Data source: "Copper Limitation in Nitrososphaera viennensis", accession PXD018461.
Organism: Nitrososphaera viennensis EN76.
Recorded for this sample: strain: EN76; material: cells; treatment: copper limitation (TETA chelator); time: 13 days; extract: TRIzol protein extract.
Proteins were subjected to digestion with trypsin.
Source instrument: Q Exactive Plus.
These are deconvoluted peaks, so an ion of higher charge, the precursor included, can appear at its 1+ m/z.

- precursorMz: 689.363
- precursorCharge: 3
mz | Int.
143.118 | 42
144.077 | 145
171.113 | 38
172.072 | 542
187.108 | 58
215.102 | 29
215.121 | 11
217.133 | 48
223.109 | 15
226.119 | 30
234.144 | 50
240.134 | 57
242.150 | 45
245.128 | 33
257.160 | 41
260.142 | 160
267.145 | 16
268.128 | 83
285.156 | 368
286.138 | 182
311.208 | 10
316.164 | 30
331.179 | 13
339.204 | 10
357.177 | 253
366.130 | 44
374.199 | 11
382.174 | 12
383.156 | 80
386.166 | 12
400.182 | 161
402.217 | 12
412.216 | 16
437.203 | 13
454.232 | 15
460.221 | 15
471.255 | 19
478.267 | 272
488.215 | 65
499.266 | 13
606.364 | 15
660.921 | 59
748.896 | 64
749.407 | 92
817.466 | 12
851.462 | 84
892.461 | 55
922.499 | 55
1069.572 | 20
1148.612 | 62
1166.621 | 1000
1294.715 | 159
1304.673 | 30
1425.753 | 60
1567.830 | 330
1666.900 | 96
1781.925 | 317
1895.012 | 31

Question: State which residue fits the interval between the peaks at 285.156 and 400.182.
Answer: The gap amounts to 115.026; the matching residue is aspartate (D) at residue mass 115.027.

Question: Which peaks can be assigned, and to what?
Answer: y2 +SK (234.144) | y4 +PF (478.267) | y5 +K (606.364) | y8 +TGS (851.462) | y9 +A (922.499) | y10 +F (1069.572) | y11 +P (1166.621) | y12 +K (1294.715) | y13 +M (1425.753) | y14^2+ +A (748.896) | y15 +A (1567.830) | y16 +V (1666.900) | y17 +D (1781.925) | y18 +I (1895.012) | b2 +NG (172.072) | b3 +I (285.156) | b4 +D (400.182) | y11-18 (1148.612) | b3-18 (267.145) | b3-17 (268.128) | b4-18 (382.174) | b4-17 (383.156) | a2 (144.077) | a3 (257.160) | int(GI-28) (143.118) | int(GI) (171.113) | int(DV-28) (187.108) | int(DV) (215.102) | int(PF-28) (217.133) | int(VAA) (242.150) | int(PF) (245.128) | int(MK) (260.142) | int(GID) (286.138) | int(PFA) (316.164) | int(AMK) (331.179) | int(DVAA) (357.177) | int(AAMK) (402.217)

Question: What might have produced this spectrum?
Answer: NGIDVAAMKPFATGSKPFSK, probability 99%

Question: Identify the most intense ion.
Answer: The peak at m/z 1166.621 comes from y11, that is, the last 11 residues (PFATGSKPFSK), charge 1+.